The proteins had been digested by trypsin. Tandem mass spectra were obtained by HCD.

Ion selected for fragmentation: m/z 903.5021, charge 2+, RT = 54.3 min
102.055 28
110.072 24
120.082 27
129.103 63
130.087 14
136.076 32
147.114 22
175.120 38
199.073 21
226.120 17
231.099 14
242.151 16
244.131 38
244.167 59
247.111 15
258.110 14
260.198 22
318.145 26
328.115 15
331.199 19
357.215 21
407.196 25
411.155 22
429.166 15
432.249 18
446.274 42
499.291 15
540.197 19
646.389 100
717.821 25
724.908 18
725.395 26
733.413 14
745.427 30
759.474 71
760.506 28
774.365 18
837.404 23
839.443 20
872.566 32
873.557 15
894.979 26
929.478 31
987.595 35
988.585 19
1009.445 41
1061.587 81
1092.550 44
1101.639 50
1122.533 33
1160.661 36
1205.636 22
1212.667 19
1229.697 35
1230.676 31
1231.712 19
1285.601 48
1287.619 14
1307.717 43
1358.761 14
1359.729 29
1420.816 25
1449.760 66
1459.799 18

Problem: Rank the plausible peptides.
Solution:
1. KEQLFVSQLTSITSPK - 90%

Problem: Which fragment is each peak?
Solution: Imm-E at 102.055, Imm-F at 120.082, y1-H2O at 129.103, y1-NH3 at 130.087, y1 at 147.114, y2 at 244.167, y3 at 331.199, y4 at 432.249, b4 at 499.291, y7 at 733.413, b6 at 745.427, y10 at 1061.587, y11 at 1160.661, y12 at 1307.717, y13 at 1420.816

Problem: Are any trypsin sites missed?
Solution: Total missed: 1 (after K1).

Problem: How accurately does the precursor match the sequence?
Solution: Theoretical m/z 903.5040; mass error -2.1 ppm.

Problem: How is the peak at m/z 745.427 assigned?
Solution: Peak at m/z 745.427, assigned b6: the first 6 residues (KEQLFV), charge 1+.

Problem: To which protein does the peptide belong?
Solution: Small ribosomal subunit protein mS47 (EHD3, P28817), residues 392 to 407.